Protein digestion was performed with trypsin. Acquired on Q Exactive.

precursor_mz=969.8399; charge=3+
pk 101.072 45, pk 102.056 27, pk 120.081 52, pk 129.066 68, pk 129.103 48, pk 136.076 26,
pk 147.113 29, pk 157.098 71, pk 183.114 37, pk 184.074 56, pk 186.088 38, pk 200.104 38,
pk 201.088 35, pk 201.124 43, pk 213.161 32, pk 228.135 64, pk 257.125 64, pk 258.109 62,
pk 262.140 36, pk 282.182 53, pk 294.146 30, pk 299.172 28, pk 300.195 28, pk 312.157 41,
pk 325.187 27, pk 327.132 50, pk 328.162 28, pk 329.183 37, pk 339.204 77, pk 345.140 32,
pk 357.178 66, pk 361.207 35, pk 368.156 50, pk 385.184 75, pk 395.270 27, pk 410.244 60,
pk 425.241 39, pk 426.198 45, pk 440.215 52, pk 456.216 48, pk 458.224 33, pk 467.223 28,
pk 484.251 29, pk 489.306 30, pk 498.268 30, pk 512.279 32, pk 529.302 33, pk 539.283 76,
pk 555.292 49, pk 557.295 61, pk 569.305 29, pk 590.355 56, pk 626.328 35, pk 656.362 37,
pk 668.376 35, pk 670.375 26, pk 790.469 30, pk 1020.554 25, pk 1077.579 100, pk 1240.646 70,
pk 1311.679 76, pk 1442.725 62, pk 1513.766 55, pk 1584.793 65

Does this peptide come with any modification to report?
Nope.

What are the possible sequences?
{"VGAESIVLAGGAQAVAAMAYGTESITKVDK": "99%"}

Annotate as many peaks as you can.
Imm-Q = 101.072 | Imm-E = 102.056 | int. GA = 129.066 | a2 = 129.103 | Imm-Y = 136.076 | y1 = 147.113 | b2 = 157.098 | int. SI-H2O = 183.114 | int. AGG = 186.088 | int. AQ = 200.104 | int. AE = 201.088 | int. SI = 201.124 | int. IV = 213.161 | b3 = 228.135 | int. GAQ = 257.125 | int. GAE = 258.109 | y2 = 262.140 | int. SIV-H2O = 282.182 | int. QAV = 299.172 | int. SIV = 300.195 | int. GAQA = 328.162 | a4 = 329.183 | int. GAES = 345.140 | b4 = 357.178 | y3 = 361.207 | b5-H2O = 426.198 | y4 = 489.306 | a6 = 529.302 | b6 = 557.295 | y5 = 590.355 | b7 = 656.362 | y7 = 790.469 | y9 = 1020.554 | y10 = 1077.579 | y11 = 1240.646 | y12 = 1311.679 | y13 = 1442.725 | y14 = 1513.766 | y15 = 1584.793

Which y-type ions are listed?
y1, y2, y3, y4, y5, y7, y9, y10, y11, y12, y13, y14 and y15.

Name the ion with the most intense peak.
You are looking at y10 at m/z 1077.579, which corresponds to the last 10 residues (GTESITKVDK), charge 1+.

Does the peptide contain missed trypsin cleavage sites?
It contains 1, located after K27.

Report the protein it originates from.
Histidine biosynthesis trifunctional protein (his-3, P07685), residues 609 to 638.